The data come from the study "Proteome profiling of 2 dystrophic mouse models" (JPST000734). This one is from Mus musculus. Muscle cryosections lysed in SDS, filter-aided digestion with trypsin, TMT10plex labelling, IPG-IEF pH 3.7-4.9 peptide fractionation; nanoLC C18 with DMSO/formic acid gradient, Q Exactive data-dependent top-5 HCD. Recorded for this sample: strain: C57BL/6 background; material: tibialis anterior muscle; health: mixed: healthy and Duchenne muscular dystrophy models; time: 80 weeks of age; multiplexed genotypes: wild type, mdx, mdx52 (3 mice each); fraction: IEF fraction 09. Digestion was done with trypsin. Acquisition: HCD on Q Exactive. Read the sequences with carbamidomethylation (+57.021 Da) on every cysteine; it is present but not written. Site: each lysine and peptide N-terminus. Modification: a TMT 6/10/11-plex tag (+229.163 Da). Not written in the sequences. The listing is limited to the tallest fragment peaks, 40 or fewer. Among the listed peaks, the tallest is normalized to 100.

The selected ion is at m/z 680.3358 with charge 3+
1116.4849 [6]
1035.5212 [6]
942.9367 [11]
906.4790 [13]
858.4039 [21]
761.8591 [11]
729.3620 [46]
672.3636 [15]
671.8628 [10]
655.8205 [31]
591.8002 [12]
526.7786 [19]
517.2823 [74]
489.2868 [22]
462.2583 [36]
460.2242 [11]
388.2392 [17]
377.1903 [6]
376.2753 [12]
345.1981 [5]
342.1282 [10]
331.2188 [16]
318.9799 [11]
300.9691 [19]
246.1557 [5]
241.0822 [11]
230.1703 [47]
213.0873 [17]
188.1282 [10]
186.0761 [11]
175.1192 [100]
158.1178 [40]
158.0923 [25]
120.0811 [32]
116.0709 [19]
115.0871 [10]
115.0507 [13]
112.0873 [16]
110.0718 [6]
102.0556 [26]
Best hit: TGEPDEEEGTFRSSIR
Probability: 99%
Alternatives: none
Chemical formula: C82[13C]4H136N23[15N]O33
Calculated mass: 2037.9806 Da
Precursor error: +2.4 ppm
Share of listed intensity explained: 67%
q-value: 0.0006
Source protein: Phospholemman (Fxyd1, Q9Z239)
Location: 70-85
Organism: Mus musculus
Assignments:
  175.1192 y1
  517.2823 b3
  230.1703 tag ion
  729.3620 b5
  120.0811 immonium F
  655.8205 y11^2+
  102.0556 immonium E
  158.0923 y1-NH3
  489.2868 a3
  858.4039 b6
  526.7786 y9^2+
  213.0873 int PD
  388.2392 b2
  331.2188 b1
  112.0873 immonium R-NH3
  906.4790 y8-NH3
  761.8591 y13^2+
  342.1282 int EPD
  1116.4849 b8
  1035.5212 y9-NH3